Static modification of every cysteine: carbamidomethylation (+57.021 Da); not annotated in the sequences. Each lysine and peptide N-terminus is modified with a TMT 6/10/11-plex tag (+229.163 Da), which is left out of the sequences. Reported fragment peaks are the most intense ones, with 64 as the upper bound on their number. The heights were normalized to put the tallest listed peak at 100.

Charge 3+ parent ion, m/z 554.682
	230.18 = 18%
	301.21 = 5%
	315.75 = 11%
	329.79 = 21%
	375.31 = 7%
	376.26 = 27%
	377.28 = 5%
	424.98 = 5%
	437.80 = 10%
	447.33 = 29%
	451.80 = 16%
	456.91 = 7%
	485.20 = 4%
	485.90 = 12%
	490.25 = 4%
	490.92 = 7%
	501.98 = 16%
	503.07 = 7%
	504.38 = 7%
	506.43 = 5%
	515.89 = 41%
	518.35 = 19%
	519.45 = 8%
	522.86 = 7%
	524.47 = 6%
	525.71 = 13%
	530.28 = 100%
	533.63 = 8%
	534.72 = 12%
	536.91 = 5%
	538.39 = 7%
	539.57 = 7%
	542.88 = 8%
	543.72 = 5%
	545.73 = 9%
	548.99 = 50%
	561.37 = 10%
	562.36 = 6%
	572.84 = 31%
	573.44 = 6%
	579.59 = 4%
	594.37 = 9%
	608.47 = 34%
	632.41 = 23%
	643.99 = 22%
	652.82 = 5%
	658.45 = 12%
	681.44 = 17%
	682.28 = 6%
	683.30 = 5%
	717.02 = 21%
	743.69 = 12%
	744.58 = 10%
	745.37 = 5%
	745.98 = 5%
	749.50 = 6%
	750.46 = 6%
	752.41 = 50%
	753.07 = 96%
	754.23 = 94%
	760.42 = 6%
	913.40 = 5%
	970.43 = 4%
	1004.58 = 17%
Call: AKPFQNAAK - 0.99
Mods: only the fixed ones | Chemical formula: C68[13C]12H131N16[15N]3O18 | Explained intensity: 36% | Backbone bonds with an ion: 7 of 8 | Protein match: Histone-lysine N-methyltransferase SETD1A (SETD1A, O15047) | Protein positions: 834-842 | Protein's organism: Homo sapiens | Stretches of unproven order: P3-F4
Identified fragments: b1 (301.21), b2(2+) (329.79), y1 (376.26), y1+i (377.28), y2 (447.33), b4(2+) (451.80), b5(2+) (515.89), y3 (518.35), y3+i (519.45), parent-H2O(3+) (548.99), b6(2+) (572.84), b7(2+) (608.47), y4 (632.41), b8(2+) (643.99), b2 (658.45), y8(2+) (681.44), y5 (760.42), y7 (1004.58)

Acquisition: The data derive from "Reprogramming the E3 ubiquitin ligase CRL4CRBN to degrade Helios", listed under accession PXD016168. The sample derives from Homo sapiens. Conditions of this sample: run type: fraction series; strain: Jurkat; material: cells; health: T-cell acute lymphoblastic leukemia cell line; time: 4 hours; tmt channels: vehicle (DMSO) x3, ALV1 1 µM, ALV2 1 µM; fraction: 2. The protein sample was treated with trypsin for digestion. These are CID spectra acquired on Orbitrap Fusion Lumos. Fragment m/z values are accurate only to about 0.5.